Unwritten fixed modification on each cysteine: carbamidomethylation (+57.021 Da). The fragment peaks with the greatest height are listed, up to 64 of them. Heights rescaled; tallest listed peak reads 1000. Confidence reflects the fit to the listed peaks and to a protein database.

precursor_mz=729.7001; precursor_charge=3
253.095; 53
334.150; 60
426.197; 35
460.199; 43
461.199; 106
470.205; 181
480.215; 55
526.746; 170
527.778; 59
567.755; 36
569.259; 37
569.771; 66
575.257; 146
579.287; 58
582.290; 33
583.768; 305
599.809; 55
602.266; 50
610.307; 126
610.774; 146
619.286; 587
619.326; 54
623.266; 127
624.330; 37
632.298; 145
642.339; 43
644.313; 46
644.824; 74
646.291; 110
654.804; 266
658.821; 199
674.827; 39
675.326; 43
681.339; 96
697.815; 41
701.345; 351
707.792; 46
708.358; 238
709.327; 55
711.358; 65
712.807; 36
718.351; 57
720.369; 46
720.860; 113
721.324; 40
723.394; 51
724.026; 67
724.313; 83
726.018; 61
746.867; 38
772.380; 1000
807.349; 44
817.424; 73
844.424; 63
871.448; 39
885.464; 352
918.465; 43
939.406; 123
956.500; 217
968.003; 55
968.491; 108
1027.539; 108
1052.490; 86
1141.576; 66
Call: HDVQVFIEGPGHVPMHM[Oxidation]IK (0.60); else HDVQVFIEGPGHVPM[Oxidation]HMIK (0.40)
Protein: Phosphomethylpyrimidine synthase (thiC, A0AAC9CY83)
Measured neutral mass: 2186.078 Da
Assignments for the first candidate:
253.095; 53 = b2
334.150; 60 = b3-H2O
426.197; 35 = unassigned
460.199; 43 = unassigned
461.199; 106 = unassigned
470.205; 181 = unassigned
480.215; 55 = b4
526.746; 170 = unassigned
527.778; 59 = unassigned
567.755; 36 = unassigned
569.259; 37 = unassigned
569.771; 66 = unassigned
575.257; 146 = unassigned
579.287; 58 = b5
582.290; 33 = unassigned
583.768; 305 = unassigned
599.809; 55 = unassigned
602.266; 50 = unassigned
610.307; 126 = y11++
610.774; 146 = unassigned
619.286; 587 = unassigned
619.326; 54 = unassigned
623.266; 127 = unassigned
624.330; 37 = unassigned
632.298; 145 = unassigned
642.339; 43 = unassigned
644.313; 46 = unassigned
644.824; 74 = unassigned
646.291; 110 = unassigned
654.804; 266 = unassigned
658.821; 199 = b12++
674.827; 39 = y12++
675.326; 43 = y5
681.339; 96 = unassigned
697.815; 41 = unassigned
701.345; 351 = unassigned
707.792; 46 = unassigned
708.358; 238 = b13++
709.327; 55 = b6-NH3
711.358; 65 = unassigned
712.807; 36 = unassigned
718.351; 57 = unassigned
720.369; 46 = unassigned
720.860; 113 = unassigned
721.324; 40 = unassigned
723.394; 51 = unassigned
724.026; 67 = p-NH3+++
724.313; 83 = unassigned
726.018; 61 = unassigned
746.867; 38 = unassigned
772.380; 1000 = y6
807.349; 44 = unassigned
817.424; 73 = unassigned
844.424; 63 = unassigned
871.448; 39 = y7
885.464; 352 = unassigned
918.465; 43 = y16++
939.406; 123 = unassigned
956.500; 217 = unassigned
968.003; 55 = y17++
968.491; 108 = b8
1027.539; 108 = unassigned
1052.490; 86 = unassigned
1141.576; 66 = unassigned

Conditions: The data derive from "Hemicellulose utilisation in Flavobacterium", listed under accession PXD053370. Origin (species): Flavobacterium sp. F52. Sample details: material: whole cells; medium: minimal A medium with glucose. Proteolysis: trypsin. Instrument of acquisition: Orbitrap Fusion.